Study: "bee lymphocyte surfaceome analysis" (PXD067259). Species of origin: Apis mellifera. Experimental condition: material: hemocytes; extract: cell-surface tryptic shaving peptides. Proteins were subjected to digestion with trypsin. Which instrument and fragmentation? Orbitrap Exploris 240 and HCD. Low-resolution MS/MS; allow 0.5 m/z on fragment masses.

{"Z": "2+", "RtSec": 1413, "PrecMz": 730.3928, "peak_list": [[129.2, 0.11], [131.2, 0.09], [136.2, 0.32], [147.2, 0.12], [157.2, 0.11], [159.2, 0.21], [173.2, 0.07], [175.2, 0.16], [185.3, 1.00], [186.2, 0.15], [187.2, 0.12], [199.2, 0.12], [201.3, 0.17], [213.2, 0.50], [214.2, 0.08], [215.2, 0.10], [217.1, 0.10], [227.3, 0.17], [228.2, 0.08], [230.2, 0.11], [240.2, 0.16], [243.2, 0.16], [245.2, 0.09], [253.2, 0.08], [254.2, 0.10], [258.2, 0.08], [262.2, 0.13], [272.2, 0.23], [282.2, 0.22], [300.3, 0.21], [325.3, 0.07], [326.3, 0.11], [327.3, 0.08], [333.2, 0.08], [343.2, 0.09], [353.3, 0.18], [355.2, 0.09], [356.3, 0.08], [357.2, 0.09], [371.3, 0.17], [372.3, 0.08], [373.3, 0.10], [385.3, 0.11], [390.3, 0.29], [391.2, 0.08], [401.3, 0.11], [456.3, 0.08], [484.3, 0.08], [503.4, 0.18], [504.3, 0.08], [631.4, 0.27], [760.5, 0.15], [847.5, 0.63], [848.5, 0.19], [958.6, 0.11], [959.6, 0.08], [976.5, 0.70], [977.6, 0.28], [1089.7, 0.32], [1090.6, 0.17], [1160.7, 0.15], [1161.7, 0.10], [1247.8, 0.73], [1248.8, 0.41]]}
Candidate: LVSALESEQLGASR - 99%
Modified residues: none; Formula: C61H106N18O23; Monoisotopic mass: 1458.7678 Da; Cleavages seen: 12 of 13; Protein match: Golgin subfamily A member 2 (LOC551520, A0A7M7RAK4); Residues: 525-538; Organism: Apis mellifera; Measured neutral mass: 1458.771 Da; Order taken from the database: L1-V2
Matched peaks: 157.2 is y1-H2O, 175.2 is y1, 185.3 is a2, 213.2 is b2, 245.2 is y2-NH3, 262.2 is y2, 272.2 is a3, 282.2 is b3-H2O, 300.3 is b3, 333.2 is y3, 343.2 is a4, 353.3 is b4-H2O, 371.3 is b4, 373.3 is y4-NH3, 390.3 is y4, 391.2 is y4+i, 456.3 is a5, 484.3 is b5, 503.4 is y5, 504.3 is y5+i, 631.4 is y6, 760.5 is y7, 847.5 is y8, 848.5 is y8+i, 958.6 is y9-H2O, 959.6 is y9-H2O+i, 976.5 is y9, 977.6 is y9+i, 1089.7 is y10, 1090.6 is y10+i, 1160.7 is y11, 1161.7 is y11+i, 1247.8 is y12, 1248.8 is y12+i